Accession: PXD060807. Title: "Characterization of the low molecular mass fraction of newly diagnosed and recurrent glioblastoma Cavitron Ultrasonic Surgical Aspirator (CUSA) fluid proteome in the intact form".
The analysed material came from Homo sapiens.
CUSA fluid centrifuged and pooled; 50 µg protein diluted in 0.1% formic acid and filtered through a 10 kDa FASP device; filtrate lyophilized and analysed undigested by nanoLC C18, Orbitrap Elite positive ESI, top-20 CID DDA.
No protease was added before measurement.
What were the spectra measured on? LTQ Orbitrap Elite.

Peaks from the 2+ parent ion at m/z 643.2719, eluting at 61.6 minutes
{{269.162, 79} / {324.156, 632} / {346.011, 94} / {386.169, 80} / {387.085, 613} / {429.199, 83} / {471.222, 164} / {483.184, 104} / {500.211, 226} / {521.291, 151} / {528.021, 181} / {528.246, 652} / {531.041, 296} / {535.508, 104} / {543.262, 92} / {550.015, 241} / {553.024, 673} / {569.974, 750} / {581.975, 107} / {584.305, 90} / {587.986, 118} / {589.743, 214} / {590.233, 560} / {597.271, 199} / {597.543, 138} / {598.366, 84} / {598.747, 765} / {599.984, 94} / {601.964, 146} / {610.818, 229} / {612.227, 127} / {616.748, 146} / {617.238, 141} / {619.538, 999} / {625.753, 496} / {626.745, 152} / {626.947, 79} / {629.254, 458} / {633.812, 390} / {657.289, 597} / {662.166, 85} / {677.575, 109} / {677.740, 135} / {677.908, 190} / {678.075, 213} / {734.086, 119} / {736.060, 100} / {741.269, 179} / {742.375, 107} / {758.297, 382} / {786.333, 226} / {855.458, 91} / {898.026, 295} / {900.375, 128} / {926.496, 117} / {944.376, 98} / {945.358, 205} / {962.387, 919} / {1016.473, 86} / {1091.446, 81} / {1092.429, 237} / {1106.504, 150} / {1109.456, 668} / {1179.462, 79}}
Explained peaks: y3 +FSA (324.156); y4 +F (471.222); y5 +G (528.246); y6 +E (657.289); y7 +E (786.333); y8 +N (900.375); b4 (386.169); b5 +N (500.211); b6 +E (629.254); b7 +E (758.297); b9 +GF (962.387); b10 +F (1109.456); b5-NH3 (483.184); b6-NH3 (612.227); b7-NH3 (741.269); b9-H2O (944.376); b9-NH3 (945.358); b10-H2O (1091.446); b10-NH3 (1092.429); b11-NH3 (1179.462)
Candidate peptides:
- GVNDNEEGFFSA (prob. 99%)
Formula: C55H76N14O22
Calculated mass: 1284.5259 Da
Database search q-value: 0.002
Protein's organism: Homo sapiens
Precursor neutral mass: 1284.529 Da
Stretches of unproven order: G1-D4, S11-A12